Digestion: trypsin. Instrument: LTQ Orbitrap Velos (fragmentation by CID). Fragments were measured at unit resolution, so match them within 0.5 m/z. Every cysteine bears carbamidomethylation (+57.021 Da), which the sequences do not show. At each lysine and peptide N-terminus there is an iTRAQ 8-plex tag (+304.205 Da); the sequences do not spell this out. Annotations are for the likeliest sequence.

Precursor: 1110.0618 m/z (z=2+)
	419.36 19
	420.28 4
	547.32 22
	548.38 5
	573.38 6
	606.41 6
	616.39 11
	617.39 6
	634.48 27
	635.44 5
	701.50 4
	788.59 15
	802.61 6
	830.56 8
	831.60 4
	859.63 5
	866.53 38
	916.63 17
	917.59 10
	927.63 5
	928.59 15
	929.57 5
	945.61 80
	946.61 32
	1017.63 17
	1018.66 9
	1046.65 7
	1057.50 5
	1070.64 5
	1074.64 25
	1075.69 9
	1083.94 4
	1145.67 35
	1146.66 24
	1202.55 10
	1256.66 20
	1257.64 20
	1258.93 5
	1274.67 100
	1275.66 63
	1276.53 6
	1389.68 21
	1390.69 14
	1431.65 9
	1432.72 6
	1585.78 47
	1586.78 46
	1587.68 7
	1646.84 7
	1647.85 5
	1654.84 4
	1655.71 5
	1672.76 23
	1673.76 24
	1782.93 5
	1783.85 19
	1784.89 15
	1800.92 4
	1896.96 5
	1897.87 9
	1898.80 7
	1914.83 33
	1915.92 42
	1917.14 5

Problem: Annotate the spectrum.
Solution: 419.36 b1, 420.28 b1 13C, 547.32 b2, 548.38 b2 13C, 606.41 a3, 616.39 b3-H2O, 634.48 b3, 635.44 b3 13C, 701.50 y6, 788.59 y7, 802.61 a5, 830.56 b5, 831.60 b5 13C, 859.63 y8, 916.63 y9, 927.63 b6-H2O, 928.59 b6-NH3, 929.57 b6-NH3 13C, 945.61 b6, 946.61 b6 13C, 1017.63 y10, 1018.66 y10 13C, 1046.65 a7, 1057.50 b7-NH3, 1070.64 y11-H2O, 1074.64 b7, 1075.69 b7 13C, 1145.67 y12, 1146.66 y12 13C, 1202.55 b9, 1256.66 y13-H2O, 1257.64 y13-H2O 13C, 1274.67 y13, 1275.66 y13 13C, 1389.68 y14, 1390.69 y14 13C, 1431.65 b12, 1432.72 b12 13C, 1585.78 y16, 1586.78 y16 13C, 1646.84 b14, 1647.85 b14 13C, 1654.84 y17-H2O, 1672.76 y17, 1673.76 y17 13C, 1782.93 y18-H2O, 1783.85 y18-NH3, 1784.89 y18-NH3 13C, 1800.92 y18

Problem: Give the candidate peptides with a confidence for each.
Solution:
- NQSPVDEGATGASQGLLDR, 99%